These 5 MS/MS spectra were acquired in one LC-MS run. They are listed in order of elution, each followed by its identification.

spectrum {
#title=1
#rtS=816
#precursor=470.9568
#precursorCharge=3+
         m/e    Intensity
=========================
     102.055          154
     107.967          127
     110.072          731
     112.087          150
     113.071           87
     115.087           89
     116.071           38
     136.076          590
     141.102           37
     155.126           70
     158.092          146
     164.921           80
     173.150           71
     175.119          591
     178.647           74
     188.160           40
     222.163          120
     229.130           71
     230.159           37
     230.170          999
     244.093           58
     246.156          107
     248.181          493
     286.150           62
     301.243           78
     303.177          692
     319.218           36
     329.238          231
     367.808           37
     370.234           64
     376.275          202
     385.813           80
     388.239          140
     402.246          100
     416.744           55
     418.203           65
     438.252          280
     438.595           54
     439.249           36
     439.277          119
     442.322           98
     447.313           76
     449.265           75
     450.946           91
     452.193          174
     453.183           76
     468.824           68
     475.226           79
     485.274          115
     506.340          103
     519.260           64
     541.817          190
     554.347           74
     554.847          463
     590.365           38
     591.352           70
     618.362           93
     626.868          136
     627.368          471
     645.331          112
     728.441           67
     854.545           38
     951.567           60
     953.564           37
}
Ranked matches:
#1 (+229.16)-VIHK(+229.16)GN(+0.98)AGR: high
Calculated mass: 1409.8509 Da
Fragment annotation:
ion	m/z
y1	175.119
y3	303.177
y4	418.203
y5	475.226
y6 2+	416.744
y7 2+	485.274
y8 2+	541.817
b1	329.238
b2	442.322
b4 2+	468.824
b6 2+	554.847
b7 2+	590.365
y1-NH3	158.092
y3-NH3	286.150
a1	301.243
internal-GN(+0.98)A	244.093
imm. H	110.072
imm. R-NH3	112.087
intact tag	230.170

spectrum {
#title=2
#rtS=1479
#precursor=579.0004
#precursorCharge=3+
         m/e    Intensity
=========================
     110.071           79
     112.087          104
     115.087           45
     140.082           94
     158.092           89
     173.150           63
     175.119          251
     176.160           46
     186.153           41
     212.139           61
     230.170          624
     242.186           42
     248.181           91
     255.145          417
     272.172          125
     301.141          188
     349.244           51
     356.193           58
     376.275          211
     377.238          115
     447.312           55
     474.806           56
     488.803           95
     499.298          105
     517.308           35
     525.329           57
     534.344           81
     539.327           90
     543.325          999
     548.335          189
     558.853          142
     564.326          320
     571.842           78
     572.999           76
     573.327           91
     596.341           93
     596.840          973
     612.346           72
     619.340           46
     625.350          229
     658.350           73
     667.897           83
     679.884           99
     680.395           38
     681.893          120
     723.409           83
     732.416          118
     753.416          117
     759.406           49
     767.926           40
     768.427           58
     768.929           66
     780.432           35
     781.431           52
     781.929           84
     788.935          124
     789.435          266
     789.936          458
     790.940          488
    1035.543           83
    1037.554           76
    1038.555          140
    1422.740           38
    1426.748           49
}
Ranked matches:
#1 (+229.16)-FQNK(+229.16)TN(+0.98)GITPR: high
Calculated mass: 1733.9830 Da
Fragment annotation:
ion	m/z
y1	175.119
y2	272.172
y5	543.325
y6	658.350
y7	759.406
y10 2+	679.884
b1	377.238
b3	619.340
b4 2+	488.803
b5 2+	539.327
b6 2+	596.840
b7 2+	625.350
b8 2+	681.893
b9 2+	732.416
y1-NH3	158.092
y2-NH3	255.145
y3-NH3	356.193
b9-H2O 2+	723.409
a1	349.244
p-H2O 3+	572.999
p-NH3 3+	573.327
imm. R-NH3	112.087
intact tag	230.170

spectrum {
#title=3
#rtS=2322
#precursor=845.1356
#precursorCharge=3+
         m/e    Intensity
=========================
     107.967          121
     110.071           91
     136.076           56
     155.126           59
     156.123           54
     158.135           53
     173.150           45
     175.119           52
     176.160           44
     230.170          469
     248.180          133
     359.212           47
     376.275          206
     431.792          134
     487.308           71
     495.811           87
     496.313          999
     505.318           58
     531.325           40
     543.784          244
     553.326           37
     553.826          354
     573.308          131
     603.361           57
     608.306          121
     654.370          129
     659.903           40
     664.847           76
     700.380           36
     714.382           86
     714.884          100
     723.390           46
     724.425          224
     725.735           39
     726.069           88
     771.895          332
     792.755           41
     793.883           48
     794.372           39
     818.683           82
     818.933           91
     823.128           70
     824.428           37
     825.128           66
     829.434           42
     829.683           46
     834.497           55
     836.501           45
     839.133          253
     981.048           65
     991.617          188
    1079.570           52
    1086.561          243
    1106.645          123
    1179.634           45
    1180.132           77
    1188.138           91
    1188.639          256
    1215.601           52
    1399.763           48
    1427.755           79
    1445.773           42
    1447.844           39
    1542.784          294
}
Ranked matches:
#1 (+229.16)-EVDRLEDELVN(+0.98)EK(+229.16)EK(+229.16): high
Calculated mass: 2532.3891 Da
Fragment annotation:
ion	m/z
y1	376.275
y2	505.318
y3 2+	431.792
y4	991.617
y4 2+	496.313
y5	1106.645
y5 2+	553.826
y6 2+	603.361
y7 2+	659.903
y8	1447.844
y8 2+	724.425
y12 2+	981.048
y12 3+	654.370
y14 3+	725.735
b1	359.212
b3	573.308
b7	1086.561
b7 2+	543.784
b8	1215.601
b8 2+	608.306
b9 2+	664.847
b10	1427.755
b10 2+	714.382
b11	1542.784
b11 2+	771.895
b14 2+	1079.570
y2-H2O	487.308
a10	1399.763
p-H2O 3+	839.133
intact tag	230.170
b10 2+ isotope	714.884
y14 3+ isotope	726.069

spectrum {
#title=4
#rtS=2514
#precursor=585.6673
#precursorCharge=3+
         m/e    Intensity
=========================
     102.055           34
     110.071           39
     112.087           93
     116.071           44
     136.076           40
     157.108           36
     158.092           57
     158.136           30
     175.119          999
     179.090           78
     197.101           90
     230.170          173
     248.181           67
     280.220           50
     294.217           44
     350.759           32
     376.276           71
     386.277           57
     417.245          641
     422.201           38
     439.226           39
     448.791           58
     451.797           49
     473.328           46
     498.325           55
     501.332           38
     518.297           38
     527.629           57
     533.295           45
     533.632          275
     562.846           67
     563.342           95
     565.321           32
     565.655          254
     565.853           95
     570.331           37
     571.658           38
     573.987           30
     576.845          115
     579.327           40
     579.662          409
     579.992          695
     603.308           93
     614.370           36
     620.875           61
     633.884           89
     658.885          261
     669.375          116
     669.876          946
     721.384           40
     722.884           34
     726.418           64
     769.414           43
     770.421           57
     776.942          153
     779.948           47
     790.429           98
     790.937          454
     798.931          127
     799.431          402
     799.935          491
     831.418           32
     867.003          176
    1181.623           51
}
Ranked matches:
#1 (+229.16)-K(+229.16)LAMVEADLER + a sodium ion in place of a proton (+21.982 Da) (site open): fairly high
Fragment annotation:
ion	m/z
y1	175.119
y3	417.245
y5	603.308
b1 2+	294.217
b2 2+	350.759
b3 2+	386.277
b4 2+	451.797
b5 2+	501.332
b6 2+	576.845
b8 2+	669.876
b9 2+	726.418
b10 2+	790.937
y1-H2O	157.108
y1-NH3	158.092
p-H2O 3+	579.662
p-NH3 3+	579.992
imm. E	102.055
imm. R-NH3	112.087
intact tag	230.170

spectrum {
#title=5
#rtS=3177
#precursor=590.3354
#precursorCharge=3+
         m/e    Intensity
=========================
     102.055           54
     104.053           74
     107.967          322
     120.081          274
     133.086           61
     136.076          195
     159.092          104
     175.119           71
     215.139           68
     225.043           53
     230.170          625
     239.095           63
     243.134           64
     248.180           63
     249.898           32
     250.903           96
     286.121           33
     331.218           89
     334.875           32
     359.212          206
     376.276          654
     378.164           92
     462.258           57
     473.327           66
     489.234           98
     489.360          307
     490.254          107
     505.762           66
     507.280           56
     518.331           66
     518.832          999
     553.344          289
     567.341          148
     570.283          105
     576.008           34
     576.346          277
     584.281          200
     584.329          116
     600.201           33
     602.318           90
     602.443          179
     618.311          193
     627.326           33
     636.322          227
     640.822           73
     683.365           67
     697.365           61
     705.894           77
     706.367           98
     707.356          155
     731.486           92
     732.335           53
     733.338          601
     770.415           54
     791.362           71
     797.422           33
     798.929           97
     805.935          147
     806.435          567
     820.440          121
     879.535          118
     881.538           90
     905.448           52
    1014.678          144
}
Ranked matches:
#1 (+229.16)-EMQDGILELIK(+229.16) with a sodium ion in place of a proton (+21.982 Da) (unlocalised): fairly high
Fragment annotation:
ion	m/z
y1	376.276
y2	489.360
y3	602.443
y7 2+	518.832
y8 2+	576.346
y10 2+	705.894
b1	359.212
b2	490.254
b3	618.311
b4	733.338
y8-H2O 2+	567.341
a1	331.218
a2	462.258
p-H2O 3+	584.329
imm. E	102.055
imm. M	104.053
intact tag	230.170

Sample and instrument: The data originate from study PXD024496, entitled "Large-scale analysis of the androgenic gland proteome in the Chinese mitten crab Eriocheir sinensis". The sample was obtained from Eriocheir sinensis. Proteome profiling of the androgenic gland of the Chinese mitten crab, part of a genome project that combined multiple omics to study sexual development. Androgenic gland samples from three crabs were analysed with no experimental groups. Experimental condition: material: androgenic gland. Digested with trypsin. Acquisition details: instrument Q Exactive HF, fragmentation HCD.